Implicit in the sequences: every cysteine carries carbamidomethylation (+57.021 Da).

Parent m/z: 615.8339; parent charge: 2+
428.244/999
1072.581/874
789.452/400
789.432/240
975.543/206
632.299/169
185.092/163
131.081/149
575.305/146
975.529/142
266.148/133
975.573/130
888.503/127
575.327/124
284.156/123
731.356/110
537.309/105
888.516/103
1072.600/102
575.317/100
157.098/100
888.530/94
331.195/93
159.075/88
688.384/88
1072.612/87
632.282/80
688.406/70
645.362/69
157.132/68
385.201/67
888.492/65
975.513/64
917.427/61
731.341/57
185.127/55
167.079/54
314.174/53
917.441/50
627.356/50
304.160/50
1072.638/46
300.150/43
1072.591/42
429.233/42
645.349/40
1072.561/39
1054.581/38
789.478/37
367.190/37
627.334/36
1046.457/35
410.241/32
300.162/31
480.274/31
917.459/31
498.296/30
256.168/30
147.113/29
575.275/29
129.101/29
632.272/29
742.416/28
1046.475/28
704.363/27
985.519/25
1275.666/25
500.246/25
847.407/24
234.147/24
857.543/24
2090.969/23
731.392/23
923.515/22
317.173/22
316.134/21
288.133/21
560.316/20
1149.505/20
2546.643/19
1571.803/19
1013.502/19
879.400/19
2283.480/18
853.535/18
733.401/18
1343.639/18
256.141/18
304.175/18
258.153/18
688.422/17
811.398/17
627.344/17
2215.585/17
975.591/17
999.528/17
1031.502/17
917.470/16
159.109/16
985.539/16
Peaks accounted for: 147.113 -> y1 +K; 234.147 -> y2 +S; 331.195 -> y3 +P; 428.244 -> y4 +P; 575.317 -> y5 +F; 688.406 -> y6 +L; 789.452 -> y7 +T; 888.516 -> y8 +V; 975.543 -> y9 +S; 1072.600 -> y10 +P; 159.075 -> b2 +SA; 129.101 -> y1-H2O; 314.174 -> y3-NH3; 410.241 -> y4-H2O; 1054.581 -> y10-H2O; 131.081 -> a2; 645.362 -> internal PSVTLF
Putative peptide: SAPSVTLFPPSK (near certain, 99%)
Mods: none
Elemental formula: C57H91N13O17
Explained intensity: 34%
Backbone bonds with an ion: 10 of 11
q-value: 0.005
Measured neutral mass: 1229.653 Da

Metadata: Protein cleavage by trypsin. MS instrument: TripleTOF 6600.